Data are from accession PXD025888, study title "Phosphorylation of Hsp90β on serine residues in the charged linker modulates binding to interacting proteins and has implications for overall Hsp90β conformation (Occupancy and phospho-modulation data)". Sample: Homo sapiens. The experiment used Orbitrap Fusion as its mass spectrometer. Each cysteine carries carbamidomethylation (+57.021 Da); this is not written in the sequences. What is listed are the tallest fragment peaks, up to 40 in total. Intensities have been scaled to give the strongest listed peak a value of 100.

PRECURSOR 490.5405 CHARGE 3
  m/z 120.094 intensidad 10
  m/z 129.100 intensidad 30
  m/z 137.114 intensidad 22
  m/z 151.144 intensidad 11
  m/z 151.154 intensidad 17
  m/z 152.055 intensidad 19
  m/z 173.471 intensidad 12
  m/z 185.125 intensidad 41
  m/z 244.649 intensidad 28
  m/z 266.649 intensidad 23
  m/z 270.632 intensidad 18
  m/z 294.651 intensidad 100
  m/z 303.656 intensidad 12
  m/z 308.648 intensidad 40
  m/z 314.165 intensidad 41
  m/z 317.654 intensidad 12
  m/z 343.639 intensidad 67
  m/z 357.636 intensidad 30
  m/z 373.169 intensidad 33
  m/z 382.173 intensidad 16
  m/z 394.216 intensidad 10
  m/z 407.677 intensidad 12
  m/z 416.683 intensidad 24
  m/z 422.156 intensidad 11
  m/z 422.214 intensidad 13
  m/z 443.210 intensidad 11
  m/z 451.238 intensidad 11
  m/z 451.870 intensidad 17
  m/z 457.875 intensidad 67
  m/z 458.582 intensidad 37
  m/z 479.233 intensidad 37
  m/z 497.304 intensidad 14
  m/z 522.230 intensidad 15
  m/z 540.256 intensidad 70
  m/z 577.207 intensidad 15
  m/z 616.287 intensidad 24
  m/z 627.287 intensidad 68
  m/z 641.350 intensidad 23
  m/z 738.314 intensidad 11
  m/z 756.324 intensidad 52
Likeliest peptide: R[Label:13C(6)15N(4)]S[Phospho]WGHESPEER[Label:13C(6)15N(4)] (confident)
Mods: a heavy SILAC label on R1, phosphorylation on S2 and a heavy SILAC label on R11; Chemical formula: C45[13C]12H85N12[15N]8O23P; Explained intensity: 54%; Cleavages seen: 7 of 10; Source protein: G patch domain-containing protein 8 (GPATCH8, Q9UKJ3); Position in protein: 1008-1018; Order taken from the database: R1-G4
Assignments: [(185.125, "y1"), (270.632, "y4^2"), (308.648, "b5-H3PO4^2"), (314.165, "y2"), (357.636, "b5^2"), (373.169, "b6-H3PO4^2"), (416.683, "b7-H3PO4^2"), (422.156, "b6^2"), (422.214, "b3-H3PO4"), (443.210, "y3"), (457.875, "precursor-H3PO4^3"), (479.233, "b4-H3PO4"), (540.256, "y4"), (577.207, "b4"), (616.287, "b5-H3PO4"), (627.287, "y5"), (738.314, "y6-H2O"), (756.324, "y6")]